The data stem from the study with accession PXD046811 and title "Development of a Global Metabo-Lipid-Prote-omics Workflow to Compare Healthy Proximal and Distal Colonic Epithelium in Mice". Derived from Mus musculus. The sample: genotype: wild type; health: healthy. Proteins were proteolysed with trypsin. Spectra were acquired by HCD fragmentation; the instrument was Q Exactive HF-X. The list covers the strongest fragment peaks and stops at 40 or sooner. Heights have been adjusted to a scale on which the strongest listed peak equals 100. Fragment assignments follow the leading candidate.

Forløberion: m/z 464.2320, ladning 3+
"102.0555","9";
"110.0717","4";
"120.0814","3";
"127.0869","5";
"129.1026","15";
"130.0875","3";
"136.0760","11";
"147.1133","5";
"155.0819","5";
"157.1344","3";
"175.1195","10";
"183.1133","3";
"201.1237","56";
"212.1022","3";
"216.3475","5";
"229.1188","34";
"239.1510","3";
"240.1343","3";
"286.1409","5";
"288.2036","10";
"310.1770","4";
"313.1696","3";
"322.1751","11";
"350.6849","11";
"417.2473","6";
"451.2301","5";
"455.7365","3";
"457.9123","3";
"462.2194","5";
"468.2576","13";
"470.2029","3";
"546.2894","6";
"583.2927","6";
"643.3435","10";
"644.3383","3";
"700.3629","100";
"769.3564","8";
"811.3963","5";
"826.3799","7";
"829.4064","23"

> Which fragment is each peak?
m/z 147.1133: y1
m/z 310.1770: y2
m/z 470.2029: y3
m/z 583.2927: y4
m/z 769.3564: y6
m/z 826.3799: y7
m/z 462.2194: y8++
m/z 468.2576: b4
m/z 129.1026: y1-H2O
m/z 130.0875: y1-NH3
m/z 239.1510: b2-H2O
m/z 240.1343: b2-NH3
m/z 451.2301: b4-NH3
m/z 102.0555: immonium E
m/z 136.0760: immonium Y

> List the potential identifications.
KQPNPGGELC(+57.02)YK
Chance of being right: 0.99
Probably mixed in: VEGPEEIR (2+, m/z 464.74): y1 175.1195, b2 229.1188, b3 286.1409, y2 288.2036, y3 417.2473, y4 546.2894, y5 643.3435, y6 700.3629, y7 829.4064